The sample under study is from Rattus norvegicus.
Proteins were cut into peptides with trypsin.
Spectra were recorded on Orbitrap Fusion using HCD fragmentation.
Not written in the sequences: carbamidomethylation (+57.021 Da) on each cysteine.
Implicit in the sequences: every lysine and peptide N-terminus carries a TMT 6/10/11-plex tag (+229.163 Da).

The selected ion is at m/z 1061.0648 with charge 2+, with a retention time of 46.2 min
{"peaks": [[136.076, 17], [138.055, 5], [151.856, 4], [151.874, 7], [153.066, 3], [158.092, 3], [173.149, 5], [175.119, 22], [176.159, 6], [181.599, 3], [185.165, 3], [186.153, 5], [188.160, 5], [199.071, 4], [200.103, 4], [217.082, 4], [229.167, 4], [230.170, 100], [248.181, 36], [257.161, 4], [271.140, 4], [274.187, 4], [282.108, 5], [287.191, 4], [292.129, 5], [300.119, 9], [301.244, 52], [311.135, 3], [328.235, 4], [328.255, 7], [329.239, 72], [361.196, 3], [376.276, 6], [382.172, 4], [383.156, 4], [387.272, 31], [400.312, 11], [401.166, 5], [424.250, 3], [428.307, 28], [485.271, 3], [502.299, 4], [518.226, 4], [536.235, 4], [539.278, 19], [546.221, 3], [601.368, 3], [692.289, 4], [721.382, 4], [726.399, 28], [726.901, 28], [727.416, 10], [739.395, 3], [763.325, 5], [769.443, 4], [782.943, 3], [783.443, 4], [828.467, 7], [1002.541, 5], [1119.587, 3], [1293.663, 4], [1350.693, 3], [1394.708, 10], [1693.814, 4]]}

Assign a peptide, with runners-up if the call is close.
VVPSDTYQAQAMVDIVR [very high, 99%]

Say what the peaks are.
230.170 = cleaved tag | 329.239 = b1 | 301.244 = a1 | 387.272 = y3 | 428.307 = b2 | 175.119 = y1 | 136.076 = imm Y | 400.312 = a2 | 727.416 = b5 | 1394.708 = y12 | 300.119 = int(PSD) | 828.467 = b6 | 401.166 = int(PSDT) | 292.129 = int(YQ) | 1002.541 = y9 | 282.108 = int(PSD-H2O) | 274.187 = y2 | 271.140 = int(AQA) | 200.103 = int(QA) | 502.299 = y4 | 217.082 = int(DT) | 257.161 = y2-NH3 | 1693.814 = y15 | 1293.663 = y11 | 199.071 = int(DT-H2O) | 692.289 = int(PSDTYQ) | 1119.587 = b8 | 485.271 = y4-NH3 | 601.368 = y5 | 158.092 = y1-NH3